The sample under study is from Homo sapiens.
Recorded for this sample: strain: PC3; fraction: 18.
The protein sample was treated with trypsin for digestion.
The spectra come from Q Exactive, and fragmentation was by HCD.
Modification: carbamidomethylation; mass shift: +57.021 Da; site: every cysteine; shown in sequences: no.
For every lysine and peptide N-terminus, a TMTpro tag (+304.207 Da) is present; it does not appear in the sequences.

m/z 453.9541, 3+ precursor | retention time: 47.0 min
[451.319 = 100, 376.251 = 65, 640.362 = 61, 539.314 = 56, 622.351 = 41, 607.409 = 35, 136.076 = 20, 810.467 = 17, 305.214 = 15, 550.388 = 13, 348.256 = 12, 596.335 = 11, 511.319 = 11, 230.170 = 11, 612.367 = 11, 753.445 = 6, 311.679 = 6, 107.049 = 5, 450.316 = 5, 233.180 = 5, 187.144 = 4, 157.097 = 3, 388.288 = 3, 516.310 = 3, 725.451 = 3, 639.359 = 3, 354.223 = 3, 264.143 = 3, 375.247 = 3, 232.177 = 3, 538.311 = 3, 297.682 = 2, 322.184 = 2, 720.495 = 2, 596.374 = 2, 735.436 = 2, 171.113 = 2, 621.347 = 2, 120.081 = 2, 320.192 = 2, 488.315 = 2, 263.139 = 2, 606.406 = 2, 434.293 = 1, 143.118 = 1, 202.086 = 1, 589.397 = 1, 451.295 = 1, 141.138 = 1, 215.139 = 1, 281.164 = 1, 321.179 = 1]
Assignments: 451.319: y1 +K | 550.388: y2 +V | 607.409: y3 +G | 720.495: y4 +L | 376.251: b1 +A | 539.314: b2 +Y | 640.362: b3 +T | 753.445: b4 +L | 810.467: b5 +G | 434.293: y1-NH3 | 589.397: y3-H2O | 622.351: b3-H2O | 735.436: b4-H2O | 348.256: a1 | 511.319: a2 | 612.367: a3 | 725.451: a4 | 143.118: internal-LG-CO | 157.097: internal-GV | 171.113: internal-LG | 187.144: internal-TL-CO | 215.139: internal-TL | 136.076: immonium Y | 305.214: cleaved tag
Best hit: AYTLGVK [secure]
Modifications: only the fixed ones | Monoisotopic mass: 1358.8419 Da | Precursor mass error: -1.0 ppm | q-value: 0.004 | Specificity: one end was not made by the enzyme | Order not shown by the fragments: none